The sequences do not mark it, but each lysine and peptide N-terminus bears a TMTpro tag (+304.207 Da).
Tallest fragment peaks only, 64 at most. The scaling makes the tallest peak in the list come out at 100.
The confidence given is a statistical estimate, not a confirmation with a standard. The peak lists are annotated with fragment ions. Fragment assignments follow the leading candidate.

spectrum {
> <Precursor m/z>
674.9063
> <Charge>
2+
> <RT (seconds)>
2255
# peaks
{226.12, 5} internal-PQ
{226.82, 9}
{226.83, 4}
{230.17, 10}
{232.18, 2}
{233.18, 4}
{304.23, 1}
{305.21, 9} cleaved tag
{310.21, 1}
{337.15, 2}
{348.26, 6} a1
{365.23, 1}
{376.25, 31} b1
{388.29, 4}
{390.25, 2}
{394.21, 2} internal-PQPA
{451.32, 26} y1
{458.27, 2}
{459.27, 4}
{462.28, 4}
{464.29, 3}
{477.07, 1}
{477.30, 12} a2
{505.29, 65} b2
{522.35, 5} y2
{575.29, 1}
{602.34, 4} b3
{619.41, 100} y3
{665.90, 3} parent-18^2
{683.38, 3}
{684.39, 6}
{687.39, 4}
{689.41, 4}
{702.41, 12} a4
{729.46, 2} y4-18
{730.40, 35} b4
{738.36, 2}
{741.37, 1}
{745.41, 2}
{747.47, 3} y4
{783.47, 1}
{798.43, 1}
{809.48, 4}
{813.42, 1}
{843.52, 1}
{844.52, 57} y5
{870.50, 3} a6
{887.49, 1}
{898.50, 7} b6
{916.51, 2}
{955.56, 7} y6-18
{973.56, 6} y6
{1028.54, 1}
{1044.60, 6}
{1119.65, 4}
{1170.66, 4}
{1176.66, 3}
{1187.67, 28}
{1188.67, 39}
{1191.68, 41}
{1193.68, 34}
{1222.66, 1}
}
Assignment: AEPQPAK
Chance of being right: 0.99
Elemental formula: C48[13C]14H103N11[15N]4O17
Backbone bonds with an ion: 6 of 6
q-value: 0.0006
Protein's organism: Bdellovibrio bacteriovorus
Order not fixed by the main ion series: none

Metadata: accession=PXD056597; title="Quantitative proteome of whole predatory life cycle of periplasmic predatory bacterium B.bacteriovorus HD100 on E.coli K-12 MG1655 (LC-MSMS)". Sample: Bdellovibrio bacteriovorus HD100. The sample: strain: HD100 and K-12 MG1655; material: cell pellet; genotype: wild type; medium: Ca/HEPES buffer. The digesting enzyme was trypsin. MS/MS acquired on Orbitrap Fusion Lumos.